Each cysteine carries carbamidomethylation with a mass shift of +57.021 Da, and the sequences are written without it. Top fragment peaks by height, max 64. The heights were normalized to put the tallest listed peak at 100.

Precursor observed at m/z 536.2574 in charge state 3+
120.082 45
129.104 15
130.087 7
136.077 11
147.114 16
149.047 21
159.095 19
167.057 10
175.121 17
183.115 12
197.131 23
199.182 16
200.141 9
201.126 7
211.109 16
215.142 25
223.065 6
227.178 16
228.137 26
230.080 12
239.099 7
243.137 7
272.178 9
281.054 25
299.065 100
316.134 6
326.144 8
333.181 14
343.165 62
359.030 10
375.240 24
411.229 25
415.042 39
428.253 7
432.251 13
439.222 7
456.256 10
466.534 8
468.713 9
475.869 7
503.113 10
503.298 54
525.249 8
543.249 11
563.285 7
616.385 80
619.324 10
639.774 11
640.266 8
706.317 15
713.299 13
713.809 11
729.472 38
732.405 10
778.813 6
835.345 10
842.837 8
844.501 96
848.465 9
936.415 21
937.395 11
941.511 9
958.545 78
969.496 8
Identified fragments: 175.12 [y1], 543.25 [y4], 706.32 [y5], 835.35 [y6], 936.42 [y7], 468.71 [y7^2], 525.25 [y8^2], 243.14 [b2], 215.14 [a2], 136.08 [imm Y], 159.10 [imm W]
Top hit: EIEWITEYACHR
Confidence: very likely
Mods: only the fixed ones
Molecular formula: C71H103N19O22S
Calculated monoisotopic mass: 1605.7246 Da
Share of listed intensity explained: 12%
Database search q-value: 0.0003
Protein: Cation-independent mannose-6-phosphate receptor (IGF2R, P11717)
Position in protein: 309-320
Precursor neutral mass: 1605.750 Da
Cleavage: one end was not made by the enzyme
Order not shown by the fragments: E1-I2, E3-W4, A9-H11

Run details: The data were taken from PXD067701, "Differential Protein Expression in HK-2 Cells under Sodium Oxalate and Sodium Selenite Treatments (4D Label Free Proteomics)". Material from Homo sapiens was analysed. Experimental condition: strain: HK-2; material: cells; treatment: sodium oxalate. Peptides were generated by digestion with trypsin. Precursors were fragmented using HCD; instrument: Q Exactive.